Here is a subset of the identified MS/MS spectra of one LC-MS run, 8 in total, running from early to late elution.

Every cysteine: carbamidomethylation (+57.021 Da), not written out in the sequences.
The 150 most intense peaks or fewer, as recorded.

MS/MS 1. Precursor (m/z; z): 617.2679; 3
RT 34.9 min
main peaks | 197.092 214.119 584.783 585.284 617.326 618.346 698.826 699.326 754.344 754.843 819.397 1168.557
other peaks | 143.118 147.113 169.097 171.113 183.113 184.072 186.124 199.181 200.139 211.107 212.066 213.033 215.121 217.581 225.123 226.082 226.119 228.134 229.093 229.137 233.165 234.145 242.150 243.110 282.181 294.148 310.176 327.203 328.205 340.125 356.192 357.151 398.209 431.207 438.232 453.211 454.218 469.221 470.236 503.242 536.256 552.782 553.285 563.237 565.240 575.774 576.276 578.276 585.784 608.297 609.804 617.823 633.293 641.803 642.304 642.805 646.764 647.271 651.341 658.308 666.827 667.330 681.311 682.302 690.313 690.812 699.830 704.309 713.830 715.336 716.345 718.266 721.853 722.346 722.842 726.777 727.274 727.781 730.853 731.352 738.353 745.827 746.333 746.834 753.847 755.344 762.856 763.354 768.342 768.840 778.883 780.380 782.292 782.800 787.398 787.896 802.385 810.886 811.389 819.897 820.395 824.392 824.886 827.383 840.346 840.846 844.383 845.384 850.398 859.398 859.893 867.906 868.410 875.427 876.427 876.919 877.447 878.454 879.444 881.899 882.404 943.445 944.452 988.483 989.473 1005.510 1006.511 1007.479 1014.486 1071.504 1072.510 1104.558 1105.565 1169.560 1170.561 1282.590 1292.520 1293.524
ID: VAVQCPSEHEEDMYR
ID confidence: good
Fragment annotation: {"469.221": "y3", "357.151": "y5²⁺", "1292.520": "y10", "646.764": "y10²⁺", "726.777": "y11²⁺", "840.346": "y13²⁺", "171.113": "b2", "718.266": "y11-NH3²⁺", "782.292": "y12-NH3²⁺", "143.118": "a2", "647.271": "y10²⁺ 13C", "727.274": "y11²⁺ 13C", "727.781": "y11²⁺ 13C2", "782.800": "y12-NH3²⁺ 13C", "840.846": "y13²⁺ 13C", "1293.524": "y10 13C"}

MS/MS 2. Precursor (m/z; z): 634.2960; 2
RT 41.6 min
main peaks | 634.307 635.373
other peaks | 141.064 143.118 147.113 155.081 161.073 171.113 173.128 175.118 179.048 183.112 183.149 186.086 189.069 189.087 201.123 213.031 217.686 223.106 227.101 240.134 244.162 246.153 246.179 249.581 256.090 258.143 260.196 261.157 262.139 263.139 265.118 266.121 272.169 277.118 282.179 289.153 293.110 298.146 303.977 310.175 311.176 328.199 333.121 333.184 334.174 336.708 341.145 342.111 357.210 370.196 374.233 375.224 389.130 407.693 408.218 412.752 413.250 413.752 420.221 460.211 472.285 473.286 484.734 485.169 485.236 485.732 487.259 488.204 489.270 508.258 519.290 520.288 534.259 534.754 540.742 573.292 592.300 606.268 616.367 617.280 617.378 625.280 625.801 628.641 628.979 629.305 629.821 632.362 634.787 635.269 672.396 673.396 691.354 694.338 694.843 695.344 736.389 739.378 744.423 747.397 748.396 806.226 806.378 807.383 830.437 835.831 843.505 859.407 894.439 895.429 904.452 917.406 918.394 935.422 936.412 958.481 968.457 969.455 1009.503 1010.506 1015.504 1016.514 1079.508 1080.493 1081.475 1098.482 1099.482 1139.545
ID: GMGGAM[Oxidation]DLVSSAR
ID confidence: good
Fragment annotation: {"175.118": "y1", "246.153": "y2", "333.184": "y3", "420.221": "y4", "519.290": "y5", "632.362": "y6", "747.397": "y7", "894.439": "y8", "1079.508": "y11", "189.069": "b2", "830.437": "y8-CH4SO", "161.073": "a2", "625.280": "prec-H2O²⁺", "748.396": "y7 13C"}

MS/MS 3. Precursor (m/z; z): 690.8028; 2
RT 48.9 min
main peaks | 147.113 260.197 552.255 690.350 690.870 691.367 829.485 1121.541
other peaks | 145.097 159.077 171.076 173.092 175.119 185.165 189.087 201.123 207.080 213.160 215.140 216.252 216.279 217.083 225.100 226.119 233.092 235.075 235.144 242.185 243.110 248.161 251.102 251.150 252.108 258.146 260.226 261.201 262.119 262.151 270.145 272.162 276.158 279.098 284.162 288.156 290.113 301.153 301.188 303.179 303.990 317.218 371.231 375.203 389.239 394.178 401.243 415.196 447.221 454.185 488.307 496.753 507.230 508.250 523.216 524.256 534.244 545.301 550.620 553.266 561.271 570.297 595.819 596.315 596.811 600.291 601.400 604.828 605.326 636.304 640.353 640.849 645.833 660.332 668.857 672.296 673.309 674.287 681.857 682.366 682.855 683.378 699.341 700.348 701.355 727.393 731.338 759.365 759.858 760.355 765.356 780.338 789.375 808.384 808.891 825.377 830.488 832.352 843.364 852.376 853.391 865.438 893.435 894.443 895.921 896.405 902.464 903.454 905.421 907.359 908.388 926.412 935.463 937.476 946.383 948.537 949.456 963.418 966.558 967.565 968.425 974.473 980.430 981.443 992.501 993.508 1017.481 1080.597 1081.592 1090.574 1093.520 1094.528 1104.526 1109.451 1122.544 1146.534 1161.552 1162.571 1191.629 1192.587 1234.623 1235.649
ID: M[Oxidation]SEDLEDELGAR
ID confidence: good
Fragment annotation: {"175.119": "y1", "303.179": "y3", "545.301": "y5", "660.332": "y6", "789.375": "y7", "902.464": "y8", "1017.481": "y9", "1146.534": "y10", "235.075": "b2", "171.076": "b2-CH4SO", "207.080": "a2"}
Likely interfering peptide: STVLQSELESCK (2+), giving y1 147.113, b2 189.087, b3 288.156, y3 394.178, b4 401.243, y4 523.216, y5 636.304, y7 852.376, y8 980.430, y9 1093.520, y10 1192.587

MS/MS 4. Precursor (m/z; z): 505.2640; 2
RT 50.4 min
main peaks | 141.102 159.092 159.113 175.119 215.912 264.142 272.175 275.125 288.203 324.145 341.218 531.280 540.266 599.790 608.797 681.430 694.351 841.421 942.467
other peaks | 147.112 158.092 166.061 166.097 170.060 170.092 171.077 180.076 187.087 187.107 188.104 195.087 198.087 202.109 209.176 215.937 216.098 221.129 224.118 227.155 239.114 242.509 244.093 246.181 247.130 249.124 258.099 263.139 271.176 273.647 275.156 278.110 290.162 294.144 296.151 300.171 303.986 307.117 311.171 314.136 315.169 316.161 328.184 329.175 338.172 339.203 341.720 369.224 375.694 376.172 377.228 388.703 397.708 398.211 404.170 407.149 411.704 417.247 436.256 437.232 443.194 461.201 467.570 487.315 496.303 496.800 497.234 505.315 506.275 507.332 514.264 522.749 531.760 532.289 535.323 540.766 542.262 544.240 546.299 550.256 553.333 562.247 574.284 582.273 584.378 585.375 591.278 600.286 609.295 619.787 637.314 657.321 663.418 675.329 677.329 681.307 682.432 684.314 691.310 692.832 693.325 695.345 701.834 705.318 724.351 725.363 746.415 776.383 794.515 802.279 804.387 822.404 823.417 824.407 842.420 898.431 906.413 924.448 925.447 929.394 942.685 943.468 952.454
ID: SVVSFDEVK
ID confidence: good
Fragment annotation: {"147.112": "y1", "246.181": "y2", "637.314": "y5", "724.351": "y6", "823.417": "y7", "187.107": "b2", "159.113": "a2"}

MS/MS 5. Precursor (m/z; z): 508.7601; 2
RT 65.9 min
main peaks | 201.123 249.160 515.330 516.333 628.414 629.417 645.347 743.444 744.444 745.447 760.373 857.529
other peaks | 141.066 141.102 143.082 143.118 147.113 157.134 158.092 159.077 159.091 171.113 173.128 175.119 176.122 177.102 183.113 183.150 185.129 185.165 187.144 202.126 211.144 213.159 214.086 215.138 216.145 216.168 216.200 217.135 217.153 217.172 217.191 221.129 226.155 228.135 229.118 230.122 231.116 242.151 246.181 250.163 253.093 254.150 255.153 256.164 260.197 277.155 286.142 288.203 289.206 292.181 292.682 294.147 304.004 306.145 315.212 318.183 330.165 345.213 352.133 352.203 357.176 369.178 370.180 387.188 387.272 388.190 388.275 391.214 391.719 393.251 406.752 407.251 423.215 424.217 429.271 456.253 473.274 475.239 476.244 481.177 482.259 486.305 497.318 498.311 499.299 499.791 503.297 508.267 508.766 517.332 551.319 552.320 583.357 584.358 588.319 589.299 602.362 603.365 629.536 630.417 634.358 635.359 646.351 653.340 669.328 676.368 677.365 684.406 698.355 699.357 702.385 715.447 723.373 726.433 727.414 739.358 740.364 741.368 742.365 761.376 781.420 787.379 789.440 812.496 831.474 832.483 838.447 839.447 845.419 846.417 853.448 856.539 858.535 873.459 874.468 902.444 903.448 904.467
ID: YLAFM[Oxidation]DLK
ID confidence: good
Fragment annotation: {"147.113": "y1", "260.197": "y2", "669.328": "y5", "740.364": "y6", "853.448": "y7", "277.155": "b2", "676.368": "y6-CH4SO", "249.160": "a2", "250.163": "a2 13C", "677.365": "y6-CH4SO 13C", "741.368": "y6 13C", "742.365": "y6 13C2"}
Likely interfering peptide: GTLDLQVIR (2+), giving b2 159.077, y1 175.119, y2 288.203, b4 387.188, y3 387.272, y4 515.330, y5 628.414, y6 743.444

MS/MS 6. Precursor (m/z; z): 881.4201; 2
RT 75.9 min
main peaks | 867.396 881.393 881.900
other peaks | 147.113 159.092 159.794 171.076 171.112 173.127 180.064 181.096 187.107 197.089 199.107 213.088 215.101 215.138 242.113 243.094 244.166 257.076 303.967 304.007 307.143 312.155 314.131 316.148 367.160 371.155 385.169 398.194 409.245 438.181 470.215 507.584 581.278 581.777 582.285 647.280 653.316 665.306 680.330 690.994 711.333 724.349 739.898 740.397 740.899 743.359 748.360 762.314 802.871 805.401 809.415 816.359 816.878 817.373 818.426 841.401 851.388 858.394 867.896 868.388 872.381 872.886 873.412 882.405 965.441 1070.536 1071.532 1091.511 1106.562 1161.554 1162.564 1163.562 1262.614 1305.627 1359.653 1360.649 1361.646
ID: VDTSPTPVNWNLMCK
ID confidence: firm
Fragment annotation: {"147.113": "y1", "307.143": "y2", "438.181": "y3", "665.306": "y5", "851.388": "y6", "965.441": "y7", "1161.554": "y9", "581.278": "y9²⁺", "1262.614": "y10", "1359.653": "y11", "680.330": "y11²⁺", "215.101": "b2", "316.148": "b3", "197.089": "b2-H2O", "385.169": "b4-H2O", "187.107": "a2", "159.092": "W immonium", "581.777": "y9²⁺ 13C", "1162.564": "y9 13C", "1163.562": "y9 13C2", "1360.649": "y11 13C", "1361.646": "y11 13C2"}

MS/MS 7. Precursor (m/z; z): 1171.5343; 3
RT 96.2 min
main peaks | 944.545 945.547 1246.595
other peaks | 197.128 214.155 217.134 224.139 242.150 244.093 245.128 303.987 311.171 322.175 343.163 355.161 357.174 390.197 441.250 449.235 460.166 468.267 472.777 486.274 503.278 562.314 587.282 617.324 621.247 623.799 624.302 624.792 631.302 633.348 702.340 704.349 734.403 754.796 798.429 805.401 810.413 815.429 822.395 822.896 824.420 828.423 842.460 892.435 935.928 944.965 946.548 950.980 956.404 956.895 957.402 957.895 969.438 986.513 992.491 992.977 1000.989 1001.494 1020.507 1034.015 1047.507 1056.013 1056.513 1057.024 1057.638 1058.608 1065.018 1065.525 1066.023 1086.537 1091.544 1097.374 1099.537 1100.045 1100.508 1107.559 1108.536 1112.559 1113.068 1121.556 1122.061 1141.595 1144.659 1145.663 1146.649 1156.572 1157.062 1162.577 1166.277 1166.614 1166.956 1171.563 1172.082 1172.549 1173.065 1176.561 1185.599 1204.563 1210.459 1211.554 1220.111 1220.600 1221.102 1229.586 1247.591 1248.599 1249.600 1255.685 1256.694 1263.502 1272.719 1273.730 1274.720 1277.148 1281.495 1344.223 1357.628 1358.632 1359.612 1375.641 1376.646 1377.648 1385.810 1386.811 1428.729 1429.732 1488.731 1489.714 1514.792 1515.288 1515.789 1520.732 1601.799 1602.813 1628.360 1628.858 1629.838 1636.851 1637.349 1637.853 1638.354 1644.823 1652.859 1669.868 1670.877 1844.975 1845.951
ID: EGSAFEDDDMLASTGASNLLLEPEQSTSNLNEK
ID confidence: good
Fragment annotation: {"390.197": "y3", "503.278": "y4", "617.324": "y5", "704.349": "y6", "805.401": "y7", "892.435": "y8", "1020.507": "y9", "1246.595": "y11", "623.799": "y11²⁺", "1375.641": "y12", "1488.731": "y13", "1601.799": "y14", "621.247": "b6", "1097.374": "b10", "1210.459": "b11", "1281.495": "b12", "1357.628": "y12-H2O", "1107.559": "y21-H2O²⁺", "1263.502": "b12-H2O", "624.302": "y11²⁺ 13C", "1247.591": "y11 13C", "1248.599": "y11 13C2", "1249.600": "y11 13C3", "1358.632": "y12-H2O 13C", "1376.646": "y12 13C", "1377.648": "y12 13C2", "1602.813": "y14 13C"}

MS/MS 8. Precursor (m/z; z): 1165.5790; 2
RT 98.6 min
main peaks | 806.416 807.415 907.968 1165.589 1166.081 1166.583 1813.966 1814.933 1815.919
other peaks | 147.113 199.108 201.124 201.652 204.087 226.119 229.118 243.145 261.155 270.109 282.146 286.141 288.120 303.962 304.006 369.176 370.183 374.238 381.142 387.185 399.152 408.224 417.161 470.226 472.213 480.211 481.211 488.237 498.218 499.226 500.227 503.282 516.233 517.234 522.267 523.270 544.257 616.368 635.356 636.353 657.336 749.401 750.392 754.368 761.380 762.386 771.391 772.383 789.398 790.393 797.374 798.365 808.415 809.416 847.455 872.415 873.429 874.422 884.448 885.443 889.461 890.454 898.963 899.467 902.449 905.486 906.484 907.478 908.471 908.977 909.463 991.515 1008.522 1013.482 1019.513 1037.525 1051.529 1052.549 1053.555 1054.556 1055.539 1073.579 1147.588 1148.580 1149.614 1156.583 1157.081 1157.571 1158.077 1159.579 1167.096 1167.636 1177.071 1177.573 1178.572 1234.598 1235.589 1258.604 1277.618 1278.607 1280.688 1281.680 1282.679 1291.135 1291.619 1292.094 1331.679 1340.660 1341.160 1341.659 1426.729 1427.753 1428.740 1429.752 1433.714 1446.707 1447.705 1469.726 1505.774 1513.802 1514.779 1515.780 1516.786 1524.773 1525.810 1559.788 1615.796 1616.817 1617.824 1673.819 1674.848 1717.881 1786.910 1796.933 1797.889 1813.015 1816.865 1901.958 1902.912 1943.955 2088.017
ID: NKWDLNIDEETQEVLENLK
ID confidence: good
Fragment annotation: {"147.113": "y1", "374.238": "y3", "503.282": "y4", "616.368": "y5", "1073.579": "y9", "1331.679": "y11", "1446.707": "y12", "1559.788": "y13", "1673.819": "y14", "1786.910": "y15", "1901.958": "y16", "2088.017": "y17", "243.145": "b2", "544.257": "b4", "657.336": "b5", "771.391": "b6", "884.448": "b7", "226.119": "b2-NH3", "1156.583": "prec-H2O²⁺", "1157.081": "prec-NH3²⁺", "1165.589": "prec²⁺", "1166.081": "prec²⁺ 13C", "1166.583": "prec²⁺ 13C2", "1447.705": "y12 13C"}

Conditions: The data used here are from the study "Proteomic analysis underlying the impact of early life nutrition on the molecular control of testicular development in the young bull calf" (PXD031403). Sampled organism(s): Bos taurus. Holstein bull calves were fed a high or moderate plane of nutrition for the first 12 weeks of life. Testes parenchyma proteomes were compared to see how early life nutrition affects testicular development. Conditions of this sample: material: testes parenchyma. Proteolytic enzyme: trypsin. MS2 spectra: HCD, acquired on Q Exactive.